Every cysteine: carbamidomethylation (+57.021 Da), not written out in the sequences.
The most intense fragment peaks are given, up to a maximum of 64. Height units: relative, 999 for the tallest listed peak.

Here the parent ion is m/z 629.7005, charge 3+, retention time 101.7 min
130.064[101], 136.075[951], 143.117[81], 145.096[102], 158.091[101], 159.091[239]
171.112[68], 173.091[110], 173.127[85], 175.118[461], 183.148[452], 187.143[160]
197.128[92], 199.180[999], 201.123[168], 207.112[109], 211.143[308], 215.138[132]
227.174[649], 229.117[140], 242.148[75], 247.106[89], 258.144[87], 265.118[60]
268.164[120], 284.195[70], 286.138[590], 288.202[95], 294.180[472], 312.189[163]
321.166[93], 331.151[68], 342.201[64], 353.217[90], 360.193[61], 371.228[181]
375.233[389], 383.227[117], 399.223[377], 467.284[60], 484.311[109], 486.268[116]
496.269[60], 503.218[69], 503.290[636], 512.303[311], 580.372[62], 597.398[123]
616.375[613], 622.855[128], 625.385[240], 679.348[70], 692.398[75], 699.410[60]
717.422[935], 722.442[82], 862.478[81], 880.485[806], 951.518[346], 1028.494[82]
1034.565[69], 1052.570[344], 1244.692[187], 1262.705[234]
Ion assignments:
175.12	y1
288.20	y2
375.23	y3
503.29	y4
616.38	y5
717.42	y6
880.49	y7
951.52	y8
1052.57	y9
1262.71	y11
227.17	b2
512.30	b5
625.39	b6
722.44	b7
158.09	y1-NH3
486.27	y4-NH3
699.41	y6-H2O
862.48	y7-H2O
1034.57	y9-H2O
1244.69	y11-H2O
622.86	y11-H2O^2
199.18	a2
484.31	a5
597.40	a6
143.12	int GL-CO
145.10	int TA-CO
171.11	int GL
173.09	int TA
173.13	int SL-CO
183.15	int LP-CO
187.14	int LT-CO
197.13	int LT-H2O
201.12	int SL
211.14	int LP
215.14	int LT
229.12	int LD
242.15	int LQ
247.11	int YT-H2O
265.12	int YT
268.16	int GLP
286.14	int LDG
294.18	int PLT-H2O
312.19	int PLT
342.20	int LLD
383.23	int PLTA
399.22	int LLDG
136.08	imm. Y
Best match: ILLDGLPLTAYTLQSLR (confidence 0.99)
Formula: C87H147N21O25; Calculated monoisotopic mass: 1886.0877 Da; Bond coverage: 13 of 16; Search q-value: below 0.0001; Species: Nitrospira moscoviensis; Precursor neutral mass: 1886.080 Da

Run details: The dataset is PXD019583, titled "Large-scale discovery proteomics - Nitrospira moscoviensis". Material from Nitrospira moscoviensis was analysed. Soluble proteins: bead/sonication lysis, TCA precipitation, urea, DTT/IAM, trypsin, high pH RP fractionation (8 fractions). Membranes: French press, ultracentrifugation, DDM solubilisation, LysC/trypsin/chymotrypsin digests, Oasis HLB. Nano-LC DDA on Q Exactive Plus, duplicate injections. The sample: run type: fraction series; strain: M-1; genome: NZ_CP011801.1; material: cells; medium: NOB mineral salts medium with nitrite; setting: membrane bioreactor, steady state; extract: soluble protein fraction, high pH reversed-phase fractionated; fraction: high pH fraction 8. Proteins were digested with trypsin.